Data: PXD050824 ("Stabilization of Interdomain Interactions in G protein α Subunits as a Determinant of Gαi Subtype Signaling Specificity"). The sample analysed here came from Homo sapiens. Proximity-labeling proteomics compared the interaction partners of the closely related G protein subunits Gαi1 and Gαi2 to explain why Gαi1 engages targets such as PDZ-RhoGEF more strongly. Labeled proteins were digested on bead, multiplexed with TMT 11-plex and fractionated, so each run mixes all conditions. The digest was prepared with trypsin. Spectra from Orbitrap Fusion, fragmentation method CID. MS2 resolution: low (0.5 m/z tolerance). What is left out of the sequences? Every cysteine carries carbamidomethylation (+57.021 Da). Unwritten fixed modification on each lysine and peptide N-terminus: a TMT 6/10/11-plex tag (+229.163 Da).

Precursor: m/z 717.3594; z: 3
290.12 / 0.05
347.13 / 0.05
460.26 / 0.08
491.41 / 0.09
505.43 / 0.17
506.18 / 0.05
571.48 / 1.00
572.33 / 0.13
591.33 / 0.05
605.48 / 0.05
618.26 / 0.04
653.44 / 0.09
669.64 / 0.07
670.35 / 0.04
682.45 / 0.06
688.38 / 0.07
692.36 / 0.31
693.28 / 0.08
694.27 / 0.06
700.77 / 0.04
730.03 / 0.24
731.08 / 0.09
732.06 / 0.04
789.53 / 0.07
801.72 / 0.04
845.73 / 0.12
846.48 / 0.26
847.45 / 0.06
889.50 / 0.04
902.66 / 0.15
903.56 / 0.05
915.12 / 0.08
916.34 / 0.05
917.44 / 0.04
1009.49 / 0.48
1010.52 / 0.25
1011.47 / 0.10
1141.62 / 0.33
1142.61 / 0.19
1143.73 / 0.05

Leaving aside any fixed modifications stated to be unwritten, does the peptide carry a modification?
None.

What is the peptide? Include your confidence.
ETMTPGYPQDLDIIDGR
Confidence in the match: 99%
Other possibilities: nothing close

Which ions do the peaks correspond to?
{"347.13": "y3", "460.26": "y4 or b2", "505.43": "b7(2+)", "571.48": "y10(2+)", "591.33": "b3", "670.35": "y6-H2O", "688.38": "y6", "692.36": "b4", "693.28": "b4 iso1", "730.03": "y13(2+)", "845.73": "y15(2+) or b13(2+)", "846.48": "b6", "847.45": "b6 iso1", "902.66": "b14(2+)", "1009.49": "b7", "1010.52": "b7 iso1", "1141.62": "y10", "1142.61": "y10 iso1"}

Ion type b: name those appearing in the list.
b3, b4, b6, b7 and b14.

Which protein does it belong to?
Tensin-3 (TNS3, Q68CZ2), residues 817 to 833.